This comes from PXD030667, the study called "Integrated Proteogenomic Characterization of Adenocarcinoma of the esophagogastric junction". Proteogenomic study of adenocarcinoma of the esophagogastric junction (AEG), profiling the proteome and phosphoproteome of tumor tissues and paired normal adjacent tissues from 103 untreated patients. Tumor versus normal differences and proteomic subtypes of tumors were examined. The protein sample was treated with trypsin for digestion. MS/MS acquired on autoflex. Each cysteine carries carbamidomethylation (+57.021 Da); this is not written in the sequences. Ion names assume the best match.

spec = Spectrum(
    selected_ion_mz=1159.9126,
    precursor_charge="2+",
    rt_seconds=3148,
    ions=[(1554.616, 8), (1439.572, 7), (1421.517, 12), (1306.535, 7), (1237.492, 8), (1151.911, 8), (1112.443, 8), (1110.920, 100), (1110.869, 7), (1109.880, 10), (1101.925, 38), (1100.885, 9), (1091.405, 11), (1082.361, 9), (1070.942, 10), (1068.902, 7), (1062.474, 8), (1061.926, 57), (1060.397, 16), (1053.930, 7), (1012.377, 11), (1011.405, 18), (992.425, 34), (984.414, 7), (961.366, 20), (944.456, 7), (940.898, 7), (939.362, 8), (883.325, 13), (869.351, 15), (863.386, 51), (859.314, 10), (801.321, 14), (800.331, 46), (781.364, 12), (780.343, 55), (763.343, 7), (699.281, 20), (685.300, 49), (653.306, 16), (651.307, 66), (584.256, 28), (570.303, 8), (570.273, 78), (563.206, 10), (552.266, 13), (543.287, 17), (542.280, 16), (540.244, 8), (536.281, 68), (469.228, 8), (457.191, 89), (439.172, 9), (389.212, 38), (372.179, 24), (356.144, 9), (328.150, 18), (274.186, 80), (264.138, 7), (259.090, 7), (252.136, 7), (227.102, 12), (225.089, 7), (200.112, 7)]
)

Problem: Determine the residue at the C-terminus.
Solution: R = arginine.

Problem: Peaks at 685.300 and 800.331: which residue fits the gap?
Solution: Gap: 115.031 | Match: aspartate (D) | Residue mass: 115.027

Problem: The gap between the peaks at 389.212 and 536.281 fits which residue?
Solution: Here the gap is 147.069, a match for phenylalanine (F) with its residue mass of 147.068.

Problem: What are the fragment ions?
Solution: y2 = 274.186, y3 = 389.212, y4 = 536.281, y5 = 651.307, y6 = 780.343, y7 = 961.366, b3 = 328.150, b4 = 457.191, b5 = 570.273, b6 = 685.300, b7 = 800.331, b9 = 1082.361, y7-H3PO4 = 863.386, y8-H3PO4 = 992.425, y11-H3PO4 = 1421.517, y17-H3PO4++ = 1060.397, y17-NH3++ = 1100.885, b5-H2O = 552.266, b8-H3PO4 = 869.351, a5 = 542.280, prec-H3PO4++ = 1110.920, PE internal = 227.102, EE internal = 259.090, PEE internal = 356.144, PEEL internal = 469.228, PEELD internal = 584.256, PEELDD internal = 699.281

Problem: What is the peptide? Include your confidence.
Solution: TPEELDDS[Phospho]DFET[Phospho]EDFDVR (confident)

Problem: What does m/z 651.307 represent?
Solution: m/z 651.307 is labelled y5, which refers to the last 5 residues (DFDVR), charge 1+.

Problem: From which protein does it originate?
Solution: Catenin alpha-1 (CTNNA1, P35221), residues 634 to 651.